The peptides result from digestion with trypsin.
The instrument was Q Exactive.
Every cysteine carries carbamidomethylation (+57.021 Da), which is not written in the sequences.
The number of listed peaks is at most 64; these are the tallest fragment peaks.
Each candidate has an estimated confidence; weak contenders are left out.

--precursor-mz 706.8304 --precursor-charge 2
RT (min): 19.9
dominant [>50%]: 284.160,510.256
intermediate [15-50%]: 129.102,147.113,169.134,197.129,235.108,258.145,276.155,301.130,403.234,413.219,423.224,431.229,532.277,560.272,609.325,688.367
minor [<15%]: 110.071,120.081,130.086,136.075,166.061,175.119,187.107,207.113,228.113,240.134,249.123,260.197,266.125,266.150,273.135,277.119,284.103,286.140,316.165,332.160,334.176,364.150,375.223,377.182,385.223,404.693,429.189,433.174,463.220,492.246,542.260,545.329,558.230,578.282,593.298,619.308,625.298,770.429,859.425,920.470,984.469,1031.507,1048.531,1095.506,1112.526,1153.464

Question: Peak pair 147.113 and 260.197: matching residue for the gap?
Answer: For a gap of 113.084, the match is leucine or isoleucine (L/I), with residue mass 113.084.

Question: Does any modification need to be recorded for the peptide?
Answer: Yes - oxidation on M6.

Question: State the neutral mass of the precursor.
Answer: Neutral mass = 2 × (m/z − 1.00728) = 1411.646 Da.

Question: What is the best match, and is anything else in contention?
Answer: YHQEYM[+15.9949]GLDLK - near certain

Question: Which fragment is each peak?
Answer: 110.071 immonium H, 129.102 y1-H2O+, 130.086 y1-NH3+, 136.075 immonium Y, 147.113 y1+, 260.197 y2+, 273.135 a2+, 301.130 b2+, 375.223 y3+, 429.189 b3+, 545.329 y5+, 558.230 b4+, 593.298 y10-CH4SO++, 625.298 y10++, 920.470 y8-CH4SO+, 984.469 y8+, 1048.531 y9-CH4SO+, 1095.506 y9-NH3+, 1112.526 y9+, 1153.464 b9+

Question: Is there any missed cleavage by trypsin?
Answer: Zero.

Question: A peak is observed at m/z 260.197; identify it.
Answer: The peak at m/z 260.197 comes from y2+, that is, the last 2 residues (LK), charge 1+.

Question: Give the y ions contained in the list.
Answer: y1, y2, y3, y5, y8, y9 and y10.

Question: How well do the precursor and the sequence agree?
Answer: The m/z calculates to 706.8294, so the error is +1.4 ppm.